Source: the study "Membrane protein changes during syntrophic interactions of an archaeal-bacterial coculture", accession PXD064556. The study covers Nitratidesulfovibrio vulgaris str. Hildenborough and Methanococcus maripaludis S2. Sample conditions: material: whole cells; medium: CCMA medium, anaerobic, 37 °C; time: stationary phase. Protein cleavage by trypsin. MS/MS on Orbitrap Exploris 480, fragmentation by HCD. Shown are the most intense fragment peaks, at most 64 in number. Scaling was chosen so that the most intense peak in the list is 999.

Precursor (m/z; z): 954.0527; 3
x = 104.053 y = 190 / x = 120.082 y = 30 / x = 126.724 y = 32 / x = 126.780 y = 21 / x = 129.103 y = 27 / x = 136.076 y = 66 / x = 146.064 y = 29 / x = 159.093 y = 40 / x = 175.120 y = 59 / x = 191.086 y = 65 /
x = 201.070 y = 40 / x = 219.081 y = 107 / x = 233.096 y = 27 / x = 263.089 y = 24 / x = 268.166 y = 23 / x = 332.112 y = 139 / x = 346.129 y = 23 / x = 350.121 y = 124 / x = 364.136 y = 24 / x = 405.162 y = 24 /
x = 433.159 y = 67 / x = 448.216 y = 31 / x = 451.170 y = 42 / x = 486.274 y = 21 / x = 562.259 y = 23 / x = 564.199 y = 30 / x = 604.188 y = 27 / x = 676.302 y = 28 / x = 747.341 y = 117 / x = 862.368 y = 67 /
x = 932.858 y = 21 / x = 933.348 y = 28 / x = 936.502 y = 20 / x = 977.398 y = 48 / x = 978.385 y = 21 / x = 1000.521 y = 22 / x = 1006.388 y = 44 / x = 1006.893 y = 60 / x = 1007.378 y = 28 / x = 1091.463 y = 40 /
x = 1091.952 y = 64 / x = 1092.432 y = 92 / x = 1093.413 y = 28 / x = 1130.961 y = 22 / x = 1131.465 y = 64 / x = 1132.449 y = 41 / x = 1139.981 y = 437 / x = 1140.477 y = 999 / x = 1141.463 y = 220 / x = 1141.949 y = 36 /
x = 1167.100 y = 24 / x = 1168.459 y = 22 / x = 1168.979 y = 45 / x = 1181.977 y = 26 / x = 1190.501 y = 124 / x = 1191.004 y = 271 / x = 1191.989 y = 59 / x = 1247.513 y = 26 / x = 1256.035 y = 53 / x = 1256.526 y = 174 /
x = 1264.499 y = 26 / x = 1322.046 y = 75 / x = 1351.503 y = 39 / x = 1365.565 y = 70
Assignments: 175.120 is y1; 448.216 is y4; 562.259 is y5; 676.302 is y6; 747.341 is y7; 862.368 is y8; 977.398 is y9; 1092.432 is y10; 932.858 is y17 2+; 1006.388 is y18 2+; 1091.463 is y20 2+; 1139.981 is y21 2+; 1190.501 is y22 2+; 1256.035 is y23 2+; 219.081 is b2; 350.121 is b3; 1130.961 is y21-H2O 2+; 1131.465 is y21-NH3 2+; 1181.977 is y22-NH3 2+; 1247.513 is y23-NH3 2+; 201.070 is b2-H2O; 332.112 is b3-H2O; 564.199 is b5-H2O; 191.086 is a2; 233.096 is int. MT; 263.089 is int. MM; 268.166 is int. PGL; 346.129 is int. MMT-H2O; 364.136 is int. MMT; 451.170 is int. SMMT; 486.274 is int. PGLFA; 104.053 is Imm-M; 120.082 is Imm-F; 136.076 is Imm-Y; 159.093 is Imm-W; 1006.893 is y18 2+ isotope; 1140.477 is y21 2+ isotope; 1191.004 is y22 2+ isotope
Interpretation: MSMMTPGLFAWYASGDDDDANNGSER with a sodium ion in place of a proton (+21.982 Da) (unlocalised)
Reliability: fairly high, 90%
Protein match: Porin (DVU_0799, Q72DY0)